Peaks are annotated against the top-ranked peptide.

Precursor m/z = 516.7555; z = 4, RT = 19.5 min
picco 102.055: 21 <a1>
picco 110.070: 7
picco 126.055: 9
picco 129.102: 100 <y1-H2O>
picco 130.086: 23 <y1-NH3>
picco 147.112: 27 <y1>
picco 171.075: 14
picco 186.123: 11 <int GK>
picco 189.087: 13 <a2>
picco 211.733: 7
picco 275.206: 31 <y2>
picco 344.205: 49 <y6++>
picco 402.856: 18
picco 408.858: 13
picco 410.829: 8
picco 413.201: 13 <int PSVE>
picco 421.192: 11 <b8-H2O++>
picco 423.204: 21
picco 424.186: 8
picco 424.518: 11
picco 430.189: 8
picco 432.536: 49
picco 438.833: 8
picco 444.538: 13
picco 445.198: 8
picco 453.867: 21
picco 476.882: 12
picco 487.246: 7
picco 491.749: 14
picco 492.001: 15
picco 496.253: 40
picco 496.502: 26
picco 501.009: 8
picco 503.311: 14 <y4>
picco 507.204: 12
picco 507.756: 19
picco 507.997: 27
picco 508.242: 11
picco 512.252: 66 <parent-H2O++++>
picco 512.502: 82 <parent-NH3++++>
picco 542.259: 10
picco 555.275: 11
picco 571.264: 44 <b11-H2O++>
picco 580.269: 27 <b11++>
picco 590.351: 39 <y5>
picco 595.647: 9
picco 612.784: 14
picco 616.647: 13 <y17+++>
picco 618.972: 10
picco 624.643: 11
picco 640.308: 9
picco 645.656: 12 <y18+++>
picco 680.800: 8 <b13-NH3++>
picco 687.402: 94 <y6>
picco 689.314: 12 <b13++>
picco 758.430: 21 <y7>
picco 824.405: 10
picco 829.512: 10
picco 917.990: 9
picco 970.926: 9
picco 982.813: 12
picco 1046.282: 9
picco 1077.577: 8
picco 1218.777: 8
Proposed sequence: ESGKADRDGDKM(+15.99)APSVEKK
Posterior probability: 99%
Calculated mass: 2062.9953 Da | Intensity explained: 56% | Bond coverage: 9 of 18 | From protein: Cytoplasmic dynein 1 heavy chain 1 (DYNC1H1, Q14204) | Location: 167-185

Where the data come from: The biological material was derived from Homo sapiens. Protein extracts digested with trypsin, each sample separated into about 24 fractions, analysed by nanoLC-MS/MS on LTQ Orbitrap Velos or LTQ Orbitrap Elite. Proteins were subjected to digestion with trypsin. The technique used to fragment the peptides was HCD.